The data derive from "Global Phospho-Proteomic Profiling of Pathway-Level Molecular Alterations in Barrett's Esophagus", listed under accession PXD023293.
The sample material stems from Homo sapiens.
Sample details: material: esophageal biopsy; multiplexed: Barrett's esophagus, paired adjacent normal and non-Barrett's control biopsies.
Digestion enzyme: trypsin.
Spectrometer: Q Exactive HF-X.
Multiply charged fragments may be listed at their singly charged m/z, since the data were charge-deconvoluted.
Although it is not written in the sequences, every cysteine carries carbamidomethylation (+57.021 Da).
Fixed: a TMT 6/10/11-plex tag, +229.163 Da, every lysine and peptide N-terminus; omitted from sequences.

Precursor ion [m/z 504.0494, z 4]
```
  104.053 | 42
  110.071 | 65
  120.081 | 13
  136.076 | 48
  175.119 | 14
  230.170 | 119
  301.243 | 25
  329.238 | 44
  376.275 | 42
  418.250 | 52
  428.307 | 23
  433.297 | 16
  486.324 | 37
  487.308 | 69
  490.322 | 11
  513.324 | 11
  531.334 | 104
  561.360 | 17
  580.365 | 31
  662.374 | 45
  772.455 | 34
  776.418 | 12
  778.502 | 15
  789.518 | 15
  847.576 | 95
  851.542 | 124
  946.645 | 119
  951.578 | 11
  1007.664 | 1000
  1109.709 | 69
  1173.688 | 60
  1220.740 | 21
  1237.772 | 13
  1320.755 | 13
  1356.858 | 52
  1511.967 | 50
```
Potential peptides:
1. TSLMNQYVNKK | 99%
Modifications: only the fixed ones | Mass error: -0.6 ppm | Share of listed intensity explained: 31% | Backbone bonds with an ion: 8 of 10 | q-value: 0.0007 | Protein match: Ras-related protein Rab-7a (RAB7A, P51149)
Interpreted peaks: 104.053: imm(M), 136.076: imm(Y), 230.170: whole tag, 376.275: y1, 418.250: b2, 513.324: b3-H2O, 531.334: b3, 662.374: b4, 776.418: b5, 847.576: y3, 946.645: y4, 1109.709: y5, 1220.740: y6-NH3, 1237.772: y6